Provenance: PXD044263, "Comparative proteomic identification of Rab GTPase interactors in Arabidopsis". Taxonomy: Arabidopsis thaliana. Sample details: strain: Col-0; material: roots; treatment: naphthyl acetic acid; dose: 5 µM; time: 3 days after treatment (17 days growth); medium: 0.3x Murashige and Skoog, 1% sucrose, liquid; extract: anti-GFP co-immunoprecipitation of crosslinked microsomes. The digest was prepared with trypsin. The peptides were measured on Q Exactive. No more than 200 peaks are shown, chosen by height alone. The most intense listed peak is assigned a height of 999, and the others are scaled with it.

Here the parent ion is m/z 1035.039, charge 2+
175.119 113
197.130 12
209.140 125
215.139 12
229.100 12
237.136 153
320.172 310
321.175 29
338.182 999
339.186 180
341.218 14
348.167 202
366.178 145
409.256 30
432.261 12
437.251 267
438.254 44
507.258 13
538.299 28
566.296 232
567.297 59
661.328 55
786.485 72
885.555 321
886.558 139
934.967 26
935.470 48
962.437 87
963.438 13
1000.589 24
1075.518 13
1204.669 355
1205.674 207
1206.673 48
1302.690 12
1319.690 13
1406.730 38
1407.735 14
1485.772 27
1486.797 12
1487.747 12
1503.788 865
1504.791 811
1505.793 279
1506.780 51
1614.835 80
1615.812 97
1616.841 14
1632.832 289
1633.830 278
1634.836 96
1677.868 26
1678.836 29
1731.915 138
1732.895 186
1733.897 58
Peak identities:
  175.119 y1 +R
  432.261 y4 +SVA
  786.485 y8
  885.555 y9 +V
  1000.589 y10 +D
  1204.669 y12 +GF
  1319.690 y13 +D
  1406.730 y14 +S
  1503.788 y15 +P
  1632.832 y16 +E
  1731.915 y17 +V
  934.967 y18^2 +H
  338.182 b3 +SIH
  437.251 b4 +V
  566.296 b5 +E
  1302.690 y13-17
  1485.772 y15-18
  1614.835 y16-18
  1615.812 y16-17
  320.172 b3-18
  409.256 a4
  538.299 a5
  209.140 int(HV-28)
  237.136 int(HV)
  341.218 int(VGAI)
  348.167 int(HVE-18)
  366.178 int(HVE)
  321.175 b3-18 13C
  339.186 b3 13C
  438.254 b4 13C
  567.297 b5 13C
  886.558 y9 13C
  935.470 y18^2 13C
  1205.674 y12 13C
  1206.673 y12 13C2
  1407.735 y14 13C
  1504.791 y15 13C
  1505.793 y15 13C2
  1633.830 y16 13C
  1634.836 y16 13C2
Ranked matches: {"SIHVEPSDGFDVGAILSVAR": 0.99}
Theoretical neutral mass: 2068.0589 Da
Share of listed intensity explained: 92%
Cleavages seen: 12 of 19
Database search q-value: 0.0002
Precursor neutral mass: 2068.063 Da
Order not fixed by the main ion series: S1-I2, G9-F10, G13-L16, S17-A19